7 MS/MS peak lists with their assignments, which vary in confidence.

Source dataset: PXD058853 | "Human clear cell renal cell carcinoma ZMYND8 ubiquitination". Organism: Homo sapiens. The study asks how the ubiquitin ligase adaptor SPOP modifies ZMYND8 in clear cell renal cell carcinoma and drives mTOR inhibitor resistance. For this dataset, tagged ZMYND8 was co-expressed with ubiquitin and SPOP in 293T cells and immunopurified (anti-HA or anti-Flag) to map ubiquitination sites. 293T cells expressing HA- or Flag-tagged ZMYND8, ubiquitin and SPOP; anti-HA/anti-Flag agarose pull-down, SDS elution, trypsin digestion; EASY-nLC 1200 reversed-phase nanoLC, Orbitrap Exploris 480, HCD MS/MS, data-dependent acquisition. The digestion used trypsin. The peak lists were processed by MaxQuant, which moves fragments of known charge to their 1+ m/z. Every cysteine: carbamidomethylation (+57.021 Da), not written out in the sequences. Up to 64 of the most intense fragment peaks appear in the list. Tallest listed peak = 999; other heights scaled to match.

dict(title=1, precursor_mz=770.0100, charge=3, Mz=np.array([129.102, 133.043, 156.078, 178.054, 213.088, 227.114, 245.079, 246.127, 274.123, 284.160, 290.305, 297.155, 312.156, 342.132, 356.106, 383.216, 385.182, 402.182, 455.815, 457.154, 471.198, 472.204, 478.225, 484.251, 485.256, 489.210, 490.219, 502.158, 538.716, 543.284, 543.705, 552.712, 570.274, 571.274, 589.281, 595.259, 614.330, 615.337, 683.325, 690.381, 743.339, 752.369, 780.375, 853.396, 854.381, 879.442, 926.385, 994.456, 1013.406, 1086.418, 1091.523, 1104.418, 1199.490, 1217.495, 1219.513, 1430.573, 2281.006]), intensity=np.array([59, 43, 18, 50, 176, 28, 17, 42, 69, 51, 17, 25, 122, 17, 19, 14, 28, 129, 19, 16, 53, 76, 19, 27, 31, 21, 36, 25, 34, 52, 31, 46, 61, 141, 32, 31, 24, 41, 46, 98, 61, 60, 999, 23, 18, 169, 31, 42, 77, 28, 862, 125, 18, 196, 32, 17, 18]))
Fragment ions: 133.04: imm C(cam) | 213.09: int. PD | 245.08: b2 | 246.13: int. CI-28 | 274.12: int. CI | 312.16: int. PDV | 342.13: int. PED | 356.11: b3-18 | 383.22: y3 | 457.15: b4-18 | 502.16: int. PEDC | 543.71: b9-18(2+) | 552.71: b9(2+) | 683.33: y6 | 780.38: y7 | 853.40: y15(2+) | 879.44: y8 | 926.39: b8-18 | 1086.42: b9-18 | 1091.52: y10 | 1104.42: b9 | 1199.49: b10-18 | 1217.50: b10
Assignment: EDETKPEDCIPDVPGNEHAR [90%]
Theoretical neutral mass: 2307.0074 Da; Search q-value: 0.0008

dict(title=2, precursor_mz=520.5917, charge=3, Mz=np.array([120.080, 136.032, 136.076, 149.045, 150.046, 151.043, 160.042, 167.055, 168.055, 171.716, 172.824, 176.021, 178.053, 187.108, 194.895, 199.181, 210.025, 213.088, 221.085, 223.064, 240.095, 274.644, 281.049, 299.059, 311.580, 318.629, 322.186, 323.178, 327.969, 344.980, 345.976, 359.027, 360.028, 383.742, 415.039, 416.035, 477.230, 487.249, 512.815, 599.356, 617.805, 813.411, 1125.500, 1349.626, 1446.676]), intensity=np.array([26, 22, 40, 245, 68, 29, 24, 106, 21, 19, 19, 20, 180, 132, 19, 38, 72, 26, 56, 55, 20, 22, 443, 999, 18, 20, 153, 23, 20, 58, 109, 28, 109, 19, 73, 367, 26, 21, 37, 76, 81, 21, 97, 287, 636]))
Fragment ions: 120.08: imm F | 322.19: y2 | 487.25: y8(2+) | 617.81: y10(2+) | 1349.63: y11 | 1446.68: y12
Assignment: LPDNFRPPGEDFR [90%]
Theoretical neutral mass: 1558.7528 Da; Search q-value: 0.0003

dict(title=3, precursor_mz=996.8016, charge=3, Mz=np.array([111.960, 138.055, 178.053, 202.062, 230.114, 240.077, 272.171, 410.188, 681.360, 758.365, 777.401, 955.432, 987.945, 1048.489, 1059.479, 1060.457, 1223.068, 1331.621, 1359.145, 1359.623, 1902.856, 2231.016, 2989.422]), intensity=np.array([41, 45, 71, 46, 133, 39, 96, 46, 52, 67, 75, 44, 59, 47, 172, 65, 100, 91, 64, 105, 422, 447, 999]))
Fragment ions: 758.37: b8 | 1048.49: y9 | 1059.48: y18(2+) | 1359.15: y24(2+) | 1902.86: y16 | 2231.02: y19
Assignment: TGLGSENVISQPNEFEHTPQEDDLGFK [60%]

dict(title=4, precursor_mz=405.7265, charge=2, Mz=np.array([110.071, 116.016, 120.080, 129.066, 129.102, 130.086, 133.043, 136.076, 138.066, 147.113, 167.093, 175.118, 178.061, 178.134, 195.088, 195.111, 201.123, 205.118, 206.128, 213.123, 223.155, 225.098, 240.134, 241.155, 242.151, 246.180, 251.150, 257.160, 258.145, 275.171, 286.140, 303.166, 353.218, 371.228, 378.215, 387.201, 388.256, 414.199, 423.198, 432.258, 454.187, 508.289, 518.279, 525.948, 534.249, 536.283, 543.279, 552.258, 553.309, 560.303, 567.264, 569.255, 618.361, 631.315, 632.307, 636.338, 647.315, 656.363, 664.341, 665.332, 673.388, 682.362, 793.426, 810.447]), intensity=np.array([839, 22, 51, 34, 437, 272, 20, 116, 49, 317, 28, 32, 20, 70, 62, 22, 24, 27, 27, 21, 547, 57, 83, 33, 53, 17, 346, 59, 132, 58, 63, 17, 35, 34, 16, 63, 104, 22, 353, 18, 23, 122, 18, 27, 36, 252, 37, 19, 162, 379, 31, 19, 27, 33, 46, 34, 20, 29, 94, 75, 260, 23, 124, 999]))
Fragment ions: 110.07: imm H | 129.10: y1-18 | 130.09: y1-17 | 147.11: y1 | 167.09: a2 | 195.09: b2 | 257.16: y2-18 | 258.15: y2-17 | 275.17: y2 | 286.14: int. GDI | 371.23: y3-17 | 388.26: y3 | 423.20: b4 | 508.29: a5 | 536.28: b5 | 647.32: b6-17 | 656.36: y6-17 | 664.34: b6 | 673.39: y6 | 810.45: p
Assignment: HGDIIQK [95%]
Theoretical neutral mass: 809.4396 Da; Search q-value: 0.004

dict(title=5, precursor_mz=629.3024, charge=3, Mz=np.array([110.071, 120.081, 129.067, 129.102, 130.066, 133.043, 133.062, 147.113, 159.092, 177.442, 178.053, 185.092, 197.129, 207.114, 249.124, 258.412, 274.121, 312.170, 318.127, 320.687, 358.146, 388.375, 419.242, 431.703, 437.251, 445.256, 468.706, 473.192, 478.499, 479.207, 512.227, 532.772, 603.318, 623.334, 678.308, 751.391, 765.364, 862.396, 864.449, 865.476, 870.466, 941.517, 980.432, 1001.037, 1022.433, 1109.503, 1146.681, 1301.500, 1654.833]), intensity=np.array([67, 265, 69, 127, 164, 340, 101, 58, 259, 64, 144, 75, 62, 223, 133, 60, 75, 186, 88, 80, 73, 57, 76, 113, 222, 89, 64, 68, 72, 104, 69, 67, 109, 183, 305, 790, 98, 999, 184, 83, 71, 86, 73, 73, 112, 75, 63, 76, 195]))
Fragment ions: 110.07: imm H | 129.10: y1-18 | 133.04: imm C(cam) | 147.11: y1 | 159.09: imm W | 185.09: int. PS | 274.12: int. LC | 312.17: b5(2+) | 358.15: int. PME | 419.24: b4-18 | 431.70: y8(2+) | 437.25: b4 | 623.33: b5 | 678.31: y6 | 751.39: b6 | 862.40: y8 | 1022.43: y9
Assignment: HVTVWQLCPSPMESSK [90%]
Theoretical neutral mass: 1884.8862 Da; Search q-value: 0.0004

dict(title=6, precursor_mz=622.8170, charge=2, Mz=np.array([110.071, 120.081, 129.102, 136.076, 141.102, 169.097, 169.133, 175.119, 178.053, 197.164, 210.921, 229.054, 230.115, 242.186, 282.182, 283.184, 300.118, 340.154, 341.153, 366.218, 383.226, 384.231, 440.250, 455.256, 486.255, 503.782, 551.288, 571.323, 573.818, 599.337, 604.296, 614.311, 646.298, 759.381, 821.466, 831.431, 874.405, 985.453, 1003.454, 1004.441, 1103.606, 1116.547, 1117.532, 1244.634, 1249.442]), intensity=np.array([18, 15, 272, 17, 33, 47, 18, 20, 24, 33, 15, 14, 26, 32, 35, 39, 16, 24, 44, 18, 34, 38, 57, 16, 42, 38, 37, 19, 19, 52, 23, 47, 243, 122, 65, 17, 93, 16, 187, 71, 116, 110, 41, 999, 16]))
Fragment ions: 175.12: y1 | 242.19: b2 | 486.26: b4 | 599.34: b5 | 614.31: p-17(2+) | 646.30: y5 | 759.38: y6 | 874.41: y7 | 985.45: y8-18 | 1003.45: y8 | 1116.55: y9 | 1244.63: p
Assignment: KLEDLPENMR [99%]
Theoretical neutral mass: 1243.6231 Da; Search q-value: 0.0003

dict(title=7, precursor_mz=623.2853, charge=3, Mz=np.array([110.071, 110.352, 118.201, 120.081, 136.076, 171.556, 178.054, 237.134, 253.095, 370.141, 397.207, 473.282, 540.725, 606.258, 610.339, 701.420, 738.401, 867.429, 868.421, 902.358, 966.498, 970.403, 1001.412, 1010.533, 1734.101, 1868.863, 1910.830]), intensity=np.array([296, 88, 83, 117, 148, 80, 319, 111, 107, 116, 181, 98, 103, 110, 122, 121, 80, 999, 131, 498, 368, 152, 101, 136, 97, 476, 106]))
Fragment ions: 110.07: imm H | 136.08: imm Y | 253.10: b2 | 473.28: y4 | 606.26: b5-18 | 610.34: y5 | 867.43: y7 | 902.36: b7 | 966.50: y8 | 1001.41: b8
Assignment: HDEIEYDVPCHLQGR [90%]
Theoretical neutral mass: 1866.8319 Da; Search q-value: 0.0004